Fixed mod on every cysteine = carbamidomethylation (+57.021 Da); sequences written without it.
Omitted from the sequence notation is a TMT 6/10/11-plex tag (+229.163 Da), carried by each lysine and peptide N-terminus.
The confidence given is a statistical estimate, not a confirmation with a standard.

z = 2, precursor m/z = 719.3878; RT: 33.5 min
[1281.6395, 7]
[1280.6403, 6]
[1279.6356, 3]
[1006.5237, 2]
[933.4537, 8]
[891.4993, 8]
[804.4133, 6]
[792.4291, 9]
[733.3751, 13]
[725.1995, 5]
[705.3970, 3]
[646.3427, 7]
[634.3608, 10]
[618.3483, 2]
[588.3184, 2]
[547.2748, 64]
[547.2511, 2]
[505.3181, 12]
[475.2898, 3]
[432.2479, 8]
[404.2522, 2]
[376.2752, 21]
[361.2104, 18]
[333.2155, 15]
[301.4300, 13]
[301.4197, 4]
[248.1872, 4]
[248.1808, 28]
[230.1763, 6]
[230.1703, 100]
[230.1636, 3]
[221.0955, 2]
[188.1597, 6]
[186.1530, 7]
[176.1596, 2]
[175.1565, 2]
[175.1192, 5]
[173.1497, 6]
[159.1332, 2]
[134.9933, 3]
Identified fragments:
230.17  tag ion
333.22  a1
361.21  b1
376.28  y1
404.25  a2
432.25  b2
505.32  y2
547.27  b3
618.35  a4
634.36  y3
646.34  b4
705.40  y4
733.38  b5
792.43  y5
804.41  b6
891.50  y6
933.45  b7
1006.52  y7
Proposed peptide: MADVSAEEK, high
Formula: C55[13C]8H106N12[15N]2O21S | Error: +1.6 ppm | Share of listed intensity explained: 72% | Bond coverage: 8 of 8 | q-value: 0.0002 | Protein match: Ubiquitin-associated domain-containing protein 1 (Ubac1, Q8VDI7)

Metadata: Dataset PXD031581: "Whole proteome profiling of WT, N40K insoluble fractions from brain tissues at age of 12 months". The sample originates from Mus musculus. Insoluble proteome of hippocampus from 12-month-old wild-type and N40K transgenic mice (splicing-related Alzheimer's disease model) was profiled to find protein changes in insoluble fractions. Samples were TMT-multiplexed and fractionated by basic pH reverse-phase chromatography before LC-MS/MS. The sample: run type: fraction series; material: hippocampus; time: 12 months of age; extract: RIPA-insoluble fraction (8 M urea, 2% SDS); tmt mix: wild type and N40K transgenic; fraction: 30. Proteins were proteolysed with trypsin. Instrument and fragmentation method: Q Exactive HF, HCD.